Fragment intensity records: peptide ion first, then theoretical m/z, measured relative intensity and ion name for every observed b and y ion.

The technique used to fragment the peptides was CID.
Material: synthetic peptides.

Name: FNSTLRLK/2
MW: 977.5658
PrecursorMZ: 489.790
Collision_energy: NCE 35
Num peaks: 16
147.1128 3 y1+
260.1969 6 y2+
262.1186 36 b2+
349.1506 7 b3+
359.2345 10 y6++
360.1954 4 b6++
416.2980 33 y3+
416.7374 16 b7++
450.1983 2 b4+
529.3820 19 y4+
563.2824 1 b5+
630.4297 28 y5+
717.4617 100 y6+
719.3835 14 b6+
831.5047 10 y7+
832.4676 22 b7+

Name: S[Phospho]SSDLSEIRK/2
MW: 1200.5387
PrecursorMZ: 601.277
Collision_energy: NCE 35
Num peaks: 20
255.0377 3 b2+
303.2139 11 y2+
316.6899 2 y5++
342.0697 6 b3+
373.2320 13 y6++
416.2980 29 y3+
430.7455 13 y7++
457.0966 16 b4+
474.2614 37 y8++
517.7775 100 y9++
528.2239 18 b9++
545.3406 14 y4+
570.1807 5 b5+
632.3726 38 y5+
657.2127 1 b6+
745.4567 61 y6+
786.2553 2 b7+
860.4836 9 y7+
947.5156 1 y8+
1055.4406 6 b9+

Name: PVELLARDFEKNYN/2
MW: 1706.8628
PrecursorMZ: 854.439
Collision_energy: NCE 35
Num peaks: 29
296.1241 1 y2+
326.1711 7 b3+
410.1670 4 y3+
439.2551 9 b4+
521.2900 9 b9++
538.2620 13 y4+
552.3392 7 b5+
585.8113 4 b10++
623.3763 5 b6+
635.3148 1 y10++
649.8588 18 b11++
667.3046 7 y5+
691.8568 4 y11++
706.8802 64 b12++
756.3781 13 y12++
779.4774 28 b7+
788.4119 100 b13++
805.9123 3 y13++
814.3730 12 y6+
894.5043 26 b8+
929.4000 4 y7+
1041.5728 19 b9+
1085.5011 6 y8+
1156.5382 10 y9+
1170.6154 51 b10+
1269.6222 5 y10+
1298.7103 32 b11+
1382.7063 3 y11+
1412.7533 2 b12+

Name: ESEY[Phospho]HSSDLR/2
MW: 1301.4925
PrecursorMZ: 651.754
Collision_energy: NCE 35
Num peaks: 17
288.2030 100 y2+
289.1506 7 y5++
357.6801 1 y6++
403.2299 2 y3+
479.1949 9 y7++
490.2620 5 y4+
543.7162 5 y8++
577.2940 9 y5+
587.2322 10 y9++
589.1542 2 b4+
714.3529 10 y6+
726.2131 2 b5+
813.2451 2 b6+
900.2771 2 b7+
957.3826 4 y7+
1015.3041 42 b8+
1128.3882 2 b9+

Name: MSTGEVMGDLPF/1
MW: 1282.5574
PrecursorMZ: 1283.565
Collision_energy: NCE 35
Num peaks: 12
548.2715 2 y5+
605.2599 3 b6+
679.3120 6 y6+
736.3004 5 b7+
778.3804 2 y7+
793.3219 2 b8+
908.3488 17 b9+
964.4445 1 y9+
1021.4329 100 b10+
1065.4921 2 y10+
1118.4857 3 b11+
1152.5242 1 y11+

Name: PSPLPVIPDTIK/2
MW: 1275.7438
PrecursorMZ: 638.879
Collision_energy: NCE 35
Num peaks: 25
185.0921 2 b2+
260.1969 2 y2+
282.1448 3 b3+
343.7078 2 y6++
361.2445 7 y3+
393.2420 2 y7++
395.2289 24 b4+
441.7684 78 y8++
476.2715 6 y4+
492.2816 5 b5+
498.3104 5 y9++
546.8368 91 y10++
573.3243 34 y5+
590.3528 31 y11++
686.4083 9 y6+
704.4341 14 b7+
785.4767 4 y7+
801.4869 2 b8+
882.5295 100 y8+
916.5139 7 b9+
995.6136 4 y9+
1017.5615 10 b10+
1092.6664 21 y10+
1130.6456 5 b11+
1179.6984 3 y11+

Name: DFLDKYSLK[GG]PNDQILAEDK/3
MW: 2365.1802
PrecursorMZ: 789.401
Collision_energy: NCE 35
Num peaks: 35
262.1397 6 y2+
263.1026 11 b2+
376.1867 5 b3+
391.1823 4 y3+
462.2195 13 y4+
491.2137 5 b4+
523.2617 1 y9++
571.7880 81 y10++
575.3035 16 y5+
612.8166 19 b9++
619.3086 4 b5+
661.3430 1 b10++
688.3876 9 y6+
692.8570 32 y11++
718.3644 3 b11++
749.3990 5 y12++
775.8779 6 b12++
782.3719 3 b6+
816.4462 9 y7+
839.9072 1 b13++
869.4039 8 b7+
874.4467 10 y14++
896.4492 4 b14++
931.4731 14 y8+
938.4942 12 y15++
952.9913 4 b15++
982.4880 28 b8+
988.5098 6 b16++
996.0076 15 y16++
1045.5160 9 y9+
1052.5497 36 y17++
1110.5446 7 b18++
1142.5688 100 y10+
1224.6259 43 b9+
1384.7067 1 y11+